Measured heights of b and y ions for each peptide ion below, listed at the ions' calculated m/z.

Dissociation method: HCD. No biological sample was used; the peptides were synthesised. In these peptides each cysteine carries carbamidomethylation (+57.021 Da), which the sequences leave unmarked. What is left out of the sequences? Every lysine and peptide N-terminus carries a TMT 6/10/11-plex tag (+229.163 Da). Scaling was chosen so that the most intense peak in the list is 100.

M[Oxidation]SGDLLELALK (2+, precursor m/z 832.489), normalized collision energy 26
376.276	83	y1+
377.206	34	b1+
464.238	11	b2+
489.360	51	y2+
521.259	8	b3+
560.397	40	y3+
636.286	91	b4+
673.481	52	y4+
749.370	13	b5+
802.524	32	y5+
862.454	31	b6+
915.608	24	y6+
991.497	41	b7+
1028.692	100	y7+
1104.581	32	b8+
1175.618	32	b9+
1200.740	17	y9+
1287.772	43	y10+

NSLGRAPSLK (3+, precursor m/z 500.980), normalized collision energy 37
337.226	46	y4++
344.213	21	b1+
372.744	4	y5++
376.276	78	y1+
379.230	100	b5++
414.748	15	b6++
431.245	30	b2+
479.306	10	y7++
489.360	46	y2+
506.790	17	b8++
535.848	14	y8++
544.329	44	b3+
563.333	11	b9++
576.392	56	y3+
579.364	35	y9++
601.351	30	b4+
744.482	43	y5+

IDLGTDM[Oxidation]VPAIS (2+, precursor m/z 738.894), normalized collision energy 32
219.134	12	y2+
290.171	2	y3+
343.254	3	b1+
387.224	32	y4+
458.281	10	b2+
486.292	1	y5+
571.365	10	b3+
628.387	10	b4+
729.434	10	b5+
844.461	59	b6+
991.497	95	b7+
1090.565	100	b8+
1258.655	12	b10+

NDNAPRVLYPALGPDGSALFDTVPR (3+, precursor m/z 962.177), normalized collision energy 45
175.119	46	y1+
272.172	57	y2+
344.213	19	b1+
371.240	11	y3+
459.240	56	b2+
472.288	100	y4+
498.775	7	b7++
555.317	10	b8++
573.283	40	b3+
587.315	9	y5+
636.849	14	b9++
644.320	61	b4+
685.375	16	b10++
720.893	26	b11++
734.383	8	y6+
741.373	9	b5+
758.394	8	y15++
777.435	9	b12++
805.946	14	b13++
847.467	6	y7+
854.473	3	b14++
897.474	4	b6+
911.986	7	b15++
918.504	8	y8+
940.497	3	b16++
984.013	4	b17++
1005.536	7	y9+
1019.531	3	b18++
1062.558	38	y10+
1109.626	5	b8+
1177.585	7	y11+
1257.645	5	b22++
1272.690	7	b9+
1274.638	6	y12+
1331.659	8	y13+
1369.743	5	b10+

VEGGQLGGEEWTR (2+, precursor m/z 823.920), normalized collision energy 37
175.119	93	y1+
276.167	18	y2+
329.239	87	b1+
458.281	78	b2+
462.246	66	y3+
515.303	19	b3+
572.324	29	b4+
591.289	49	y4+
700.383	100	b5+
720.331	5	y5+
777.353	11	y6+
813.467	41	b6+
834.374	34	y7+
870.488	26	b7+
927.510	27	b8+
947.458	24	y8+
1056.552	45	b9+
1075.517	6	y9+
1132.538	14	y10+
1185.595	48	b10+
1189.560	67	y11+
1318.602	64	y12+
1371.674	6	b11+

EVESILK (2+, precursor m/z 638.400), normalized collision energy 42
359.213	100	b1+
376.276	82	y1+
458.281	38	b2+
489.360	53	y2+
587.324	66	b3+
602.444	16	y3+
674.356	89	b4+
689.476	29	y4+
787.440	36	b5+
818.518	18	y5+
900.524	18	b6+
917.587	18	y6+

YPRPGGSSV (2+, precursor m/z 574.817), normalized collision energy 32
118.086	8	y1+
205.118	30	y2+
292.150	4	y3+
393.234	100	b1+
400.734	3	b5++
429.245	5	b6++
472.761	10	b7++
503.246	49	y6+
516.277	31	b8++
646.387	14	b3+
659.347	2	y7+
756.400	100	y8+

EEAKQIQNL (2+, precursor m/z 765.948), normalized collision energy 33
132.102	2	y1+
246.145	5	y2+
359.213	20	b1+
374.203	7	y3+
458.779	13	b4++
487.287	1	y4+
488.255	19	b2+
522.808	49	b5++
559.292	7	b3+
579.350	61	b6++
643.379	100	b7++
700.401	70	b8++
916.550	4	b4+
972.604	4	y6+
1043.641	6	y7+
1044.609	10	b5+
1157.693	6	b6+
1172.684	5	y8+
1285.752	2	b7+

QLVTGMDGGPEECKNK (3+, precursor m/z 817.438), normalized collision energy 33
358.229	39	b1+
376.276	11	y1+
424.292	4	y3++
471.313	34	b2+
490.319	9	y2+
504.307	17	y4++
568.829	17	y5++
570.381	32	b3+
671.429	11	b4+
681.876	15	y7++
710.387	8	y8++
728.450	6	b5+
738.898	100	y9++
796.411	11	y10++
847.577	3	y3+
859.491	5	b6+
861.931	3	y11++
890.442	14	y12++
940.966	25	y13++
974.518	29	b7+
980.997	3	b14++
990.500	12	y14++
1007.607	4	y4+
1031.539	3	b8+
1038.019	3	b15++
1047.042	15	y15++
1088.561	5	b9+
1136.650	3	y5+
1314.656	2	b11+
1362.745	1	y7+
1476.788	2	y9+

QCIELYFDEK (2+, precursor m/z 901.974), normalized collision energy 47
358.229	100	b1+
376.276	33	y1+
505.318	37	y2+
518.259	96	b2+
620.345	7	y3+
631.344	31	b3+
760.386	59	b4+
767.414	5	y4+
873.470	11	b5+
930.477	4	y5+
1036.533	2	b6+

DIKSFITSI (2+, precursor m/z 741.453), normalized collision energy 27
219.134	5	y2+
320.182	5	y3+
345.197	17	b1+
451.789	4	b4++
458.281	6	b2+
525.323	31	b5++
581.865	100	b6++
632.389	92	b7++
675.905	80	b8++
815.539	3	b3+
1024.624	4	y7+
1049.640	3	b5+
1137.708	7	y8+
1263.771	1	b7+

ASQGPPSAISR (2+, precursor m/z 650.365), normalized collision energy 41
175.119	51	y1+
262.151	12	y2+
301.207	39	b1+
364.208	1	y7++
375.235	4	y3+
388.239	29	b2+
446.272	7	y4+
516.298	38	b3+
533.304	3	y5+
573.319	100	b4+
630.357	9	y6+
670.372	7	b5+
727.410	28	y7+
784.431	38	y8+
854.457	19	b7+
912.490	11	y9+
925.494	31	b8+
999.522	37	y10+
1038.578	6	b9+

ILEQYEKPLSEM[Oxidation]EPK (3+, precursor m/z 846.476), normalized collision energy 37
343.254	48	b1+
376.276	21	y1+
456.338	22	b2+
473.328	100	y2+
585.381	29	b3+
588.313	2	y8++
602.371	10	y3+
681.905	58	b7++
713.440	19	b4+
730.432	8	b8++
749.406	3	y4+
766.942	5	y9++
786.974	19	b9++
830.490	12	b10++
831.463	4	y10++
876.503	11	b5+
878.449	2	y5+
895.011	19	b11++
912.995	2	y11++
965.481	5	y6+
968.529	3	b12++
977.024	2	y12++
1005.545	22	b6+
1033.050	4	b13++
1041.545	2	y13++
1078.565	1	y7+
1098.087	4	y14++
1175.618	8	y8+
1362.803	6	b7+
1532.876	8	y9+

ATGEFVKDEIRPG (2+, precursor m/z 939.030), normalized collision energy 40
173.092	35	y2+
301.207	54	b1+
329.193	16	y3+
402.255	15	b2+
442.277	78	y4+
459.276	10	b3+
571.320	100	y5+
588.319	41	b4+
596.361	8	b7++
645.374	10	y9++
653.874	39	b8++
686.347	19	y6+
718.395	34	b9++
735.387	35	b5+
774.937	10	b10++
834.456	22	b6+
852.988	12	b11++
1043.605	9	y7+
1289.741	20	y9+
1306.741	18	b8+
1576.853	11	y12+